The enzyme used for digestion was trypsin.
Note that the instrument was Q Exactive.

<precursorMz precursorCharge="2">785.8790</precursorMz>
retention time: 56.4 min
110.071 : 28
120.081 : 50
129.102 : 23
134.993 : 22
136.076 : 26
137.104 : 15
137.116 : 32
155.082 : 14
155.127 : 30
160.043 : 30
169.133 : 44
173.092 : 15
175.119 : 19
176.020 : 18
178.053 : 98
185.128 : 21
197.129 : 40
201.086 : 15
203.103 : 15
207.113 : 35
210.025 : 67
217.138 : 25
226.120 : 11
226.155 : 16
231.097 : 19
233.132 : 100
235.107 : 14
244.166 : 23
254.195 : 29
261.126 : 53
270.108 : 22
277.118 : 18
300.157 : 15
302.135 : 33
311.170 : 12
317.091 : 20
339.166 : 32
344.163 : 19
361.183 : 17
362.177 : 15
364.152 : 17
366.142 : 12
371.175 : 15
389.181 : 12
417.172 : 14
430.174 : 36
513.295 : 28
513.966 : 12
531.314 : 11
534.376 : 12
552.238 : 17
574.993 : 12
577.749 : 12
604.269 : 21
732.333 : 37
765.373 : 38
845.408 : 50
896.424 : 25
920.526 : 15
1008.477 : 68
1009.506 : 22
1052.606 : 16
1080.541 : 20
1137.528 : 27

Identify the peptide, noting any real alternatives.
M[+15.9949]LTEAIMHDC[+57.0215]VVK[+8.0142] (99%)

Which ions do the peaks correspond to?
155.127 [y1]; 254.195 [y2]; 513.295 [y4]; 765.373 [y6]; 896.424 [y7]; 1009.506 [y8]; 1080.541 [y9]; 261.126 [b2]; 362.177 [b3]; 137.116 [y1-H2O]; 197.129 [b2-CH4SO]; 344.163 [b3-H2O]; 233.132 [a2]; 302.135 [internal TEA]; 110.071 [imm H]

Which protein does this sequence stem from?
Eukaryotic translation initiation factor 4 gamma 3 (EIF4G3, O43432), residues 904 to 916; it is shared, with other genes numbering 1.

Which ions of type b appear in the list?
b2 and b3.